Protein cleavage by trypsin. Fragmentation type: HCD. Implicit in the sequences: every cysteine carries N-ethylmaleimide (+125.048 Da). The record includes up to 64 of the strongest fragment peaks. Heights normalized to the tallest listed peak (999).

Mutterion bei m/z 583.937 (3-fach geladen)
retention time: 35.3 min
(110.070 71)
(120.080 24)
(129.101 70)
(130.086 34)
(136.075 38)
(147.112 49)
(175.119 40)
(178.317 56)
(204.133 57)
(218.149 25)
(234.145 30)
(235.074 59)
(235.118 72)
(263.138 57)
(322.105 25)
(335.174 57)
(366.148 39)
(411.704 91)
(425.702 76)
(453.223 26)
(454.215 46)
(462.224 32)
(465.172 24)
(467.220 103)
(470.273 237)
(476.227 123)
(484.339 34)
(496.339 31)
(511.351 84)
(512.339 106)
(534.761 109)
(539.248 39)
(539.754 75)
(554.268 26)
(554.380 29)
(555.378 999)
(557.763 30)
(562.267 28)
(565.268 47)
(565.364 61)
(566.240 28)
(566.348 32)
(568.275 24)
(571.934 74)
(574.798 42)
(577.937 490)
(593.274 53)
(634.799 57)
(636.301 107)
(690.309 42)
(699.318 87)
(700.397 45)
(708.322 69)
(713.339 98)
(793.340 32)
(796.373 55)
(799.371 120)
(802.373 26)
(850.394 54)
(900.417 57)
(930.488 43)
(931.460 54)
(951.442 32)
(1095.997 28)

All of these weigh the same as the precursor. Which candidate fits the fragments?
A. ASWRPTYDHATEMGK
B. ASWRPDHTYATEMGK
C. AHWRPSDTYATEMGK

(B)
b and y ions that find a matching peak: 9 for A, 16 for B and 14 for C.

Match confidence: 0.99
Annotation:
  110.070 immonium H
  129.101 y1-H2O
  130.086 y1-NH3
  136.075 immonium Y
  147.112 y1
  204.133 y2
  335.174 y3
  425.702 b7²⁺
  467.220 b8-H2O²⁺
  476.227 b8²⁺
  557.763 b9²⁺
  565.268 y5
  577.937 p-H2O³⁺
  593.274 b10²⁺
  634.799 b11-H2O²⁺
  636.301 y6
  699.318 b12-H2O²⁺
  708.322 b12²⁺
  713.339 b6
  793.340 b14-H2O²⁺
  796.373 y13²⁺
  799.371 y7
  850.394 b7
  900.417 y8
  951.442 b8